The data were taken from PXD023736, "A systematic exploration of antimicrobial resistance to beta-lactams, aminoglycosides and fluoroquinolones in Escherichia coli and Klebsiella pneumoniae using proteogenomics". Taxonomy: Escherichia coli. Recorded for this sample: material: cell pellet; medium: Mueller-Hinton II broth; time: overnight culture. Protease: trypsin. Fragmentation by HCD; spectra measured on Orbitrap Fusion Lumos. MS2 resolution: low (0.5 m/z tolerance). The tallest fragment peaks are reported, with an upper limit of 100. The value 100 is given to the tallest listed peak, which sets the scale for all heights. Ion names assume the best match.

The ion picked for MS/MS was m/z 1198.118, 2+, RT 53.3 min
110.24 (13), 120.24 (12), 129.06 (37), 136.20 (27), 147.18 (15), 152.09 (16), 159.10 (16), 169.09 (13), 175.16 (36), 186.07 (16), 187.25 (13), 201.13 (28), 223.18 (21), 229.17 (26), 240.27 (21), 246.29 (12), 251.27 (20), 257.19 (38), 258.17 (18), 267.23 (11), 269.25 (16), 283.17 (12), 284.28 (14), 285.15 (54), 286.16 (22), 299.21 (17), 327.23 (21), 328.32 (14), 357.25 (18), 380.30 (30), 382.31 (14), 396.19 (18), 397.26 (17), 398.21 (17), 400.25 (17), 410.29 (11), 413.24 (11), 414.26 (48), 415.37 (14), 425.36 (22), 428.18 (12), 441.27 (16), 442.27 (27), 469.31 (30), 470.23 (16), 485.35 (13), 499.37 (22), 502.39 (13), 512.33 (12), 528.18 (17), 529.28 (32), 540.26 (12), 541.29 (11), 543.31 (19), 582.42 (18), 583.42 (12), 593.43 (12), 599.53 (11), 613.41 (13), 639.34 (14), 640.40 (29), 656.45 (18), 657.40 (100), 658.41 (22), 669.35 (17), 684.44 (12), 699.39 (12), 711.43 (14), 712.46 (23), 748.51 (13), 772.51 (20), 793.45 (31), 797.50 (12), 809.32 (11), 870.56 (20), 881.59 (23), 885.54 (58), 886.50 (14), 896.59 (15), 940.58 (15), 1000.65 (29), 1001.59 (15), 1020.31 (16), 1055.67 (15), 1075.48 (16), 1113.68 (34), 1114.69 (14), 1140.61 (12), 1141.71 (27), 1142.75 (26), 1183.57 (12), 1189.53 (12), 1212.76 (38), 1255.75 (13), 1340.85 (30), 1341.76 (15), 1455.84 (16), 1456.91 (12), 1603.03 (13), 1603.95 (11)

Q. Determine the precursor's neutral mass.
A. 2394.221 Da, which is the difference m/z − 1.00728 multiplied by 2.

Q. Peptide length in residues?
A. 21 residues long.

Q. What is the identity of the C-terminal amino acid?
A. Residue: arginine (R).

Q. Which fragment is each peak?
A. 110.24 = imm H | 120.24 = imm F | 175.16 = y1 | 201.13 = a2 | 229.17 = b2 | 327.23 = y3-H2O | 357.25 = b3 | 396.19 = b4-H2O | 414.26 = b4 | 415.37 = b4 M+1 | 442.27 = y4 | 499.37 = a5 | 512.33 = y5-NH3 | 529.28 = y5 | 639.34 = b6-NH3 | 640.40 = y6-NH3 | 656.45 = b6 | 657.40 = y6 | 658.41 = y6 M+1 | 772.51 = y7 | 793.45 = b7 | 885.54 = y8 | 886.50 = y8 M+1 | 940.58 = b8 | 1000.65 = y9 | 1001.59 = y9 M+1 | 1020.31 = y18++ | 1055.67 = b9 | 1113.68 = y10 | 1114.69 = y10 M+1 | 1183.57 = b10 | 1212.76 = y11 | 1340.85 = y12 | 1341.76 = y12 M+1 | 1455.84 = y13 | 1456.91 = y13 M+1 | 1603.03 = y14 | 1603.95 = y14 M+1

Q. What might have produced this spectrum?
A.
1. DIQGLEHFDKVIDIDQSPIGR (confident, 99%)

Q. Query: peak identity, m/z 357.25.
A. m/z 357.25 is assigned as b3, that is, the first 3 residues (DIQ), charge 1+.

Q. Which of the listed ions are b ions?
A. b2, b3, b4, b6, b7, b8, b9 and b10.

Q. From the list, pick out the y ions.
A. y1, y4, y5, y6, y7, y8, y9, y10, y11, y12, y13, y14 and y18.

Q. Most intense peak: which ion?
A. At m/z 657.40 the ion is y6, which denotes the last 6 residues (QSPIGR), charge 1+.